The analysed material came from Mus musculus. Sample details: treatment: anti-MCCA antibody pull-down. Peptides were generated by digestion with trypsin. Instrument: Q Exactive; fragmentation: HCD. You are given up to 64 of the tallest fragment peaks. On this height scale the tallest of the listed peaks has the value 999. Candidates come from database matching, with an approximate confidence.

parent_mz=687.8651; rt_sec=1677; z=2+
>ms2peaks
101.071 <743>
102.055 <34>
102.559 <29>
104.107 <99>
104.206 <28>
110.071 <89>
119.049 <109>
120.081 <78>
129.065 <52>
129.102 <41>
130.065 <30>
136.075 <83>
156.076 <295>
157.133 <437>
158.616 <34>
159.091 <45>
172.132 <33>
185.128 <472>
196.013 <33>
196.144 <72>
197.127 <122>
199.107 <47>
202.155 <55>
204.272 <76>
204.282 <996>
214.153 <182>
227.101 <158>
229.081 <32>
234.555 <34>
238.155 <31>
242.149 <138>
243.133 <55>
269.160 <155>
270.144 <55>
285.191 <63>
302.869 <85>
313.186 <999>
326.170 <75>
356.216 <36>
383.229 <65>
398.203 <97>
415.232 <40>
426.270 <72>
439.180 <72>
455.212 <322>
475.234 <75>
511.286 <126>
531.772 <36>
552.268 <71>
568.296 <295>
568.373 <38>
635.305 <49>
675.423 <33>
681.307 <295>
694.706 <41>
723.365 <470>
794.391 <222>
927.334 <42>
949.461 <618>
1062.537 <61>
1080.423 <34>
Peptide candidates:
- ALQLPEPDLEIH (confident)
Modifications: none | Calculated monoisotopic mass: 1373.7191 Da | Mass error: -2.5 ppm | Matched intensity: 70% | Neutral mass: 1373.716 Da | Residues the ladder does not order: A1-L2, P5-E6, P7-D8
Assigned peaks: 101.07 is imm(Q), 102.06 is imm(E), 110.07 is imm(H), 156.08 is y1, 157.13 is a2, 185.13 is b2, 199.11 is internal-PE-CO, 214.15 is internal-LQ-CO, 227.10 is internal-PE, 242.15 is internal-LQ, 243.13 is internal-LE, 269.16 is y2, 285.19 is a3, 313.19 is b3, 326.17 is internal-PDL, 356.22 is internal-LEI, 398.20 is y3, 426.27 is b4, 439.18 is internal-PEPD, 455.21 is internal-EPDL, 475.23 is y8²⁺, 511.29 is y4, 531.77 is y9²⁺, 552.27 is internal-PEPDL, 568.30 is internal-PDLEI, 681.31 is internal-PEPDLE, 723.37 is y6, 949.46 is y8, 1062.54 is y9